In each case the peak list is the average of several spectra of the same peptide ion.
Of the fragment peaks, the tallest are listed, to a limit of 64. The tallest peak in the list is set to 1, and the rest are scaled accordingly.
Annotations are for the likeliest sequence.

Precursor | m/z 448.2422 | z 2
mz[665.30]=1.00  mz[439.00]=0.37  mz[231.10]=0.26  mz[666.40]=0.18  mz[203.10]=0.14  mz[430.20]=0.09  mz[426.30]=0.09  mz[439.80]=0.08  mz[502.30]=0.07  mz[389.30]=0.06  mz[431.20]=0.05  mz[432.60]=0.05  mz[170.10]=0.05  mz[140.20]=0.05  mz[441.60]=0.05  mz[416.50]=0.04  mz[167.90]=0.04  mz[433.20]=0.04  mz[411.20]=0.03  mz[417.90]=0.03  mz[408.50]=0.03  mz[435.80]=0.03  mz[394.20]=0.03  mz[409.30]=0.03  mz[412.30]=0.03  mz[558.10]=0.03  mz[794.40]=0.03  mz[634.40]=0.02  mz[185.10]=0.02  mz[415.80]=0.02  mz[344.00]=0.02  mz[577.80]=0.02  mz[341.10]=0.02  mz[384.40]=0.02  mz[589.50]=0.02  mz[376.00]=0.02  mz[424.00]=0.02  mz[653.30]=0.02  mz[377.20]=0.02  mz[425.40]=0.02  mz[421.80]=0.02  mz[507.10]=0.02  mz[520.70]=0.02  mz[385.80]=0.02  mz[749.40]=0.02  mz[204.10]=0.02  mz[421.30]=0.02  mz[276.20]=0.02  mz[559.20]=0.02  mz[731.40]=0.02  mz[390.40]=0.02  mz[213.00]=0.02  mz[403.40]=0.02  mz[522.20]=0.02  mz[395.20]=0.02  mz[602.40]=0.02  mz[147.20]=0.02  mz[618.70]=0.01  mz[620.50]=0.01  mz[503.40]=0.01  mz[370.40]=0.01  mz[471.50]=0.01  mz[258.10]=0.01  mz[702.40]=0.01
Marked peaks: a2 (203.10), b2 (231.10), y3 (389.30), y3 13C (390.40), b3 (394.20), p-H2O²⁺ (439.00), y4 (502.30), y4 13C (503.40), y5 (665.30), y5 13C (666.40), y6 (794.40)
Top hit: TEYILEK [99%]
Molecular formula: C41H66N8O14 | Species: Schizosaccharomyces pombe

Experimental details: The sample originates from Schizosaccharomyces pombe. Note that fragmentation was by CID. Fragment masses are of low resolution, good to about 0.5 m/z.